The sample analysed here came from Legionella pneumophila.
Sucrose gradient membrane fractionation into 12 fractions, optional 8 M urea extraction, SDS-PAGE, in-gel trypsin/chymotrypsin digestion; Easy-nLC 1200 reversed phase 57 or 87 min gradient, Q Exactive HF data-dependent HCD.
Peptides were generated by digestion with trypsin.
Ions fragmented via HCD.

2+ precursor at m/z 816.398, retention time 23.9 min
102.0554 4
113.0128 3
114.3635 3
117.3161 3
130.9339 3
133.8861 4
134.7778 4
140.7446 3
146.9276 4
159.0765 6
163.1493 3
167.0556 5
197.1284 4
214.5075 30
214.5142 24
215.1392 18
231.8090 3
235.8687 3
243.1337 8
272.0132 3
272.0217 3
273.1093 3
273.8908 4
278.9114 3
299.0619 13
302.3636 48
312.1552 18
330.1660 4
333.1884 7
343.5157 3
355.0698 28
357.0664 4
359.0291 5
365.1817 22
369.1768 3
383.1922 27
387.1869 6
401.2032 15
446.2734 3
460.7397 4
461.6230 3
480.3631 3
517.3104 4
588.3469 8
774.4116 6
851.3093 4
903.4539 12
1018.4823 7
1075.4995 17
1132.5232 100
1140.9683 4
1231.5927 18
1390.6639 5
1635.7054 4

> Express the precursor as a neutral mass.
Neutral mass: 1630.781 Da; formula: (m/z − 1.00728) × 2.

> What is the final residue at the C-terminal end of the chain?
Arginine (R).

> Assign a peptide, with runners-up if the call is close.
EISAVGGDEGEAALASR
Posterior probability: 0.99

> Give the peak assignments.
102.06 (a(1)), 159.08 (internal SA), 215.14 (a(2)), 243.13 (b(2)), 312.16 (b(3)-H2O), 330.17 (b(3)), 333.19 (y(3)), 383.19 (b(4)-H2O), 401.20 (b(4)), 446.27 (y(4)), 517.31 (y(5)), 588.35 (y(6)), 774.41 (y(8)), 903.45 (y(9)), 1018.48 (y(10)), 1075.50 (y(11)), 1132.52 (y(12)), 1231.59 (y(13))

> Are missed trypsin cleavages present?
No site was missed.